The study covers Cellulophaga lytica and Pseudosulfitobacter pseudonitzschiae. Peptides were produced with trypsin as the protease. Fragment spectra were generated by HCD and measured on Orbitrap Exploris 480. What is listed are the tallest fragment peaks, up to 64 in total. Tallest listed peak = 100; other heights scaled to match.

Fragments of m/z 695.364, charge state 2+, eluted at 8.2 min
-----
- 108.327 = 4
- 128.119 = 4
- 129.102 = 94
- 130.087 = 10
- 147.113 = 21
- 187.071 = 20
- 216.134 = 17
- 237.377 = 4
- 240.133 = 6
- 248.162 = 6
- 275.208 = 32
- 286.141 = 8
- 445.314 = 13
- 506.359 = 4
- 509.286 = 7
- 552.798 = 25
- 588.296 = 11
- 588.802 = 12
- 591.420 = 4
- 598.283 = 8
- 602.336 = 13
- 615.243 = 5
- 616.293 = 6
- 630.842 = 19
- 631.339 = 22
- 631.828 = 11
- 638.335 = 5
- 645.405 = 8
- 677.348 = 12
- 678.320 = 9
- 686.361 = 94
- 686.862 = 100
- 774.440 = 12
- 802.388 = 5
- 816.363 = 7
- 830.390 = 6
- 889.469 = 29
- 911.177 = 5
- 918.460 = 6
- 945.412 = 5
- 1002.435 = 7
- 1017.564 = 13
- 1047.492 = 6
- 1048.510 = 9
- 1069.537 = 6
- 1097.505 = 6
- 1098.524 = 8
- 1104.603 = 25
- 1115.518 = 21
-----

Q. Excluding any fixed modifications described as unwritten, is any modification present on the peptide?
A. No reportable modification.

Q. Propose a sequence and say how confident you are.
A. EGVSKDEAEGIKK [very high]

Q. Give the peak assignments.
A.
  147.113 y1 +K
  275.208 y2 +K
  445.314 y4 +GI
  645.405 y6 +AE
  774.440 y7 +E
  889.469 y8 +D
  1017.564 y9 +K
  509.286 y9++
  1104.603 y10 +S
  552.798 y10++
  602.336 y11++ +V
  630.842 y12++ +G
  187.071 b2 +EG
  286.141 b3 +V
  616.293 b6 +SKD
  816.363 b8 +EA
  945.412 b9 +E
  1002.435 b10 +G
  1115.518 b11 +I
  129.102 y1-H2O
  130.087 y1-NH3
  598.283 b6-H2O
  1097.505 b11-H2O
  588.296 a6
  686.361 p-H2O++
  686.862 p-NH3++
  216.134 int. SK
  631.339 y12++ 13C

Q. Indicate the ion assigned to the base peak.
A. The signal at m/z 686.862 corresponds to p-NH3++, namely the whole peptide after loss of ammonia.

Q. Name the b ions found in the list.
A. b2, b3, b6, b8, b9, b10 and b11.

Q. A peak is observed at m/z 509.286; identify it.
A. m/z 509.286, ion y9++, the last 9 residues (KDEAEGIKK), charge 2+.